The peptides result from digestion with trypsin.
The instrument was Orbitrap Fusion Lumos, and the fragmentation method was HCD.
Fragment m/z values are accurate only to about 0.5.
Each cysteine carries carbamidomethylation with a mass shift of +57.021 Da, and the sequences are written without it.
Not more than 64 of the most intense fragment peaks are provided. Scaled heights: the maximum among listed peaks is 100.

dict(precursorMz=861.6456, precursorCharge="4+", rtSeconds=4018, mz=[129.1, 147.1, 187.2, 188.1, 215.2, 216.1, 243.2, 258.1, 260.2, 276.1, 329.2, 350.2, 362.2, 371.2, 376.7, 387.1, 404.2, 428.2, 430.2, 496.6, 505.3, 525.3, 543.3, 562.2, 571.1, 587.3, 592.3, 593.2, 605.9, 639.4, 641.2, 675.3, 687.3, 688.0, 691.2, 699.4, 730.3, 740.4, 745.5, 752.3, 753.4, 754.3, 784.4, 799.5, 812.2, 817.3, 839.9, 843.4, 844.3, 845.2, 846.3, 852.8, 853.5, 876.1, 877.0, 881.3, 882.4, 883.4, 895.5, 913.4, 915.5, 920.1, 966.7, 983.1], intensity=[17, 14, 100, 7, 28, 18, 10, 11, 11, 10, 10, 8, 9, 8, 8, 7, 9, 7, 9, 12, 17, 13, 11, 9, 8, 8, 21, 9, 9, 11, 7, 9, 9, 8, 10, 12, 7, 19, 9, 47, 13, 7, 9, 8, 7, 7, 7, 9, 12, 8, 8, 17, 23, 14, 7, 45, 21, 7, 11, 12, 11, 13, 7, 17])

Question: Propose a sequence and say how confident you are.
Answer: TISQIKLESEMETDCKAPTAGSGQECSTQEK
Match confidence: almost certain, 99%

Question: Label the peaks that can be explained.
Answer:
129.1 → y1-H2O
147.1 → y1
187.2 → a2
215.2 → b2
258.1 → y2-H2O
276.1 → y2
376.7 → y6^2
387.1 → y3-NH3
404.2 → y3
430.2 → b4
505.3 → y4
525.3 → b5-H2O
543.3 → b5
592.3 → y5
593.2 → y5 iso1
605.9 → y11^2
641.2 → y12^2
740.4 → y14^2
752.3 → y6
753.4 → y6 iso1
784.4 → b7
839.9 → y16^2
881.3 → y7
882.4 → y7 iso1
913.4 → b8
920.1 → y17^2
983.1 → b17^2

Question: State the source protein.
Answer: La-related protein 7 (Larp7, Q05CL8), residues 401 to 431.

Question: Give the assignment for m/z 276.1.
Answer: m/z 276.1 = y2; the last 2 residues (EK), charge 1+.